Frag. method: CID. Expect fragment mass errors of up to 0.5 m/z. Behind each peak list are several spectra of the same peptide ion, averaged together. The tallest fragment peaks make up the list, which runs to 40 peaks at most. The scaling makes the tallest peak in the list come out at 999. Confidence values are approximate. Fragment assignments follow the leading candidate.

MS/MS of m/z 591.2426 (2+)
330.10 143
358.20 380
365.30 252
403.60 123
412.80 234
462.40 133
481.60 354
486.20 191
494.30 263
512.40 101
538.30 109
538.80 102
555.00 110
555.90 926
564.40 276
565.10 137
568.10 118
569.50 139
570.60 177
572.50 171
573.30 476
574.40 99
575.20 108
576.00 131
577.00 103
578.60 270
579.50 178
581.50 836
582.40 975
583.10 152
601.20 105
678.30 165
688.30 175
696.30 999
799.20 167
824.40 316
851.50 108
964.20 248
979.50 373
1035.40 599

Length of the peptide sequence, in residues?
Its length is 10 residues.

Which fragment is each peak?
a3 330.10, b3 358.20, y3 365.30, y7^2 412.80, y8^2 462.40, b4 486.20, y4 494.30, precursor-H2O^2 582.40, b5 601.20, y6-H2O 678.30, b6 688.30, y6 696.30, b7-H2O 799.20, y7 824.40, b9 1035.40

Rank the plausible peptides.
C[+39.9949]DVQDSEFAK (confidence 0.99)

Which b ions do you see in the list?
b3, b4, b5, b6 and b9.